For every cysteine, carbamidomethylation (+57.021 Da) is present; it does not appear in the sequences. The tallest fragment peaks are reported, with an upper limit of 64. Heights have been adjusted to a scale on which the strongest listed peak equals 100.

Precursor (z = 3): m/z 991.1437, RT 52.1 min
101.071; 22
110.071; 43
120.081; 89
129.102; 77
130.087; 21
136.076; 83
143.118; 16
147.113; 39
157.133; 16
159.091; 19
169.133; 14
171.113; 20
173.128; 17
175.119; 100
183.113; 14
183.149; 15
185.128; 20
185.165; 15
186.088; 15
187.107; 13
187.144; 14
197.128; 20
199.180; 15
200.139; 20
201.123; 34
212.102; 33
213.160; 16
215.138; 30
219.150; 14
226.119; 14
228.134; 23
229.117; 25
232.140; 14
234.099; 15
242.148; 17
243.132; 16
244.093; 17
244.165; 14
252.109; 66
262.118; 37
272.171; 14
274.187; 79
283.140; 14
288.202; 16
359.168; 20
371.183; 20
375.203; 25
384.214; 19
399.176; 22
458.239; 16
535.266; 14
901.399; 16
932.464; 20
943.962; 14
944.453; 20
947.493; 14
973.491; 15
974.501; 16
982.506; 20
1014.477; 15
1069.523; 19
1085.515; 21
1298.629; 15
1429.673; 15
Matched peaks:
175.119	y1 +R
274.187	y2 +V
932.464	y8
1069.523	y9 +H
535.266	y9²⁺
1298.629	y12 +SAA
1429.673	y13 +M
943.962	y17²⁺
252.109	b3 +GGH
399.176	b4 +F
901.399	b9
1014.477	b10 +I
1085.515	b11 +A
234.099	b3-H2O
371.183	a4
283.140	internal APN
458.239	internal PNFV
110.071	Imm-H
120.081	Imm-F
Sequence: GGHFCGATLIAPNFVMSAAHCVANVN(+0.98)VR
Posterior probability: 85%
Other candidates: GGHFCGATLIAPNFVMSAAHCVAN(+0.98)VNVR (confidence 5%)
Positional isomers that this scan does not fully resolve.
Error: +1.4 ppm
Protein's organism: Homo sapiens
Neutral mass: 2970.409 Da
Stretches of unproven order: G1-H3, C5-L9, P12-V15, S17-A19, C21-N26

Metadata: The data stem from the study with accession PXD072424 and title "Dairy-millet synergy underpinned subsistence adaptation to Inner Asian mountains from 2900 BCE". Sample origin: Homo sapiens. The sample: material: dental calculus; extract: EDTA demineralization, FASP tryptic digest. The protease here was trypsin. Mass spectrometer used: Q Exactive HF.